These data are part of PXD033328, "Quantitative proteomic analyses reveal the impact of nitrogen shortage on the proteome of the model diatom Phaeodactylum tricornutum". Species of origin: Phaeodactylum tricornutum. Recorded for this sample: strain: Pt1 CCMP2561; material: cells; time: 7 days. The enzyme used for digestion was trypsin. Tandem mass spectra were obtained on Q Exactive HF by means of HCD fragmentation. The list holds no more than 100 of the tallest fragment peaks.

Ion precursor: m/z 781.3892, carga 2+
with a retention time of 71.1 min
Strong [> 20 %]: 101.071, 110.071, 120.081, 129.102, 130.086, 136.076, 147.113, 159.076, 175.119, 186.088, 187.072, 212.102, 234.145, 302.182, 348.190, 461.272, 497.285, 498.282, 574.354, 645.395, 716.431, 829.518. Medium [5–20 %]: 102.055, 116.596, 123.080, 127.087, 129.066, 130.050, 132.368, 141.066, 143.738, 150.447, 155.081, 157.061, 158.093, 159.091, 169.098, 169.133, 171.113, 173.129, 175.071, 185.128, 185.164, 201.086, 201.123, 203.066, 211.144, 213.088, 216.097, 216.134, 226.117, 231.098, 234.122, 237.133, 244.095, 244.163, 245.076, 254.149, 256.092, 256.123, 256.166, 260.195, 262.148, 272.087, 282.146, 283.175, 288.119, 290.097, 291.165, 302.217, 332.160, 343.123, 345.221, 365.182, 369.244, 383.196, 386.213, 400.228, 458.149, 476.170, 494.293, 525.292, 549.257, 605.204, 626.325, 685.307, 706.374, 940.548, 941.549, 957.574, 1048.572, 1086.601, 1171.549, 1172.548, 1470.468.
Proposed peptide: N(deam)ASSDEQIAAIIGGSK
Match confidence: high
Modifications: deamidation on N1
Calculated mass: 1560.7631 Da
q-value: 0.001
Residues whose order the peaks leave open: N1-A2, S3-D5
Peak identities: 101.071 [imm Q], 102.055 [imm E], 129.102 [y1-H2O], 130.086 [y1-NH3], 147.113 [y1], 159.076 [a2], 187.072 [b2], 216.134 [y2-H2O], 234.145 [y2], 256.092 [b3-H2O], 256.166 [IAA internal], 272.087 [SSD-H2O internal], 290.097 [SSD internal], 291.165 [y3], 343.123 [b4-H2O], 348.190 [y4], 458.149 [b5-H2O], 461.272 [y5], 476.170 [b5], 574.354 [y6], 605.204 [b6], 645.395 [y7], 716.431 [y8], 829.518 [y9], 940.548 [y10-NH3], 941.549 [y10-NH3 13C], 957.574 [y10], 1086.601 [y11]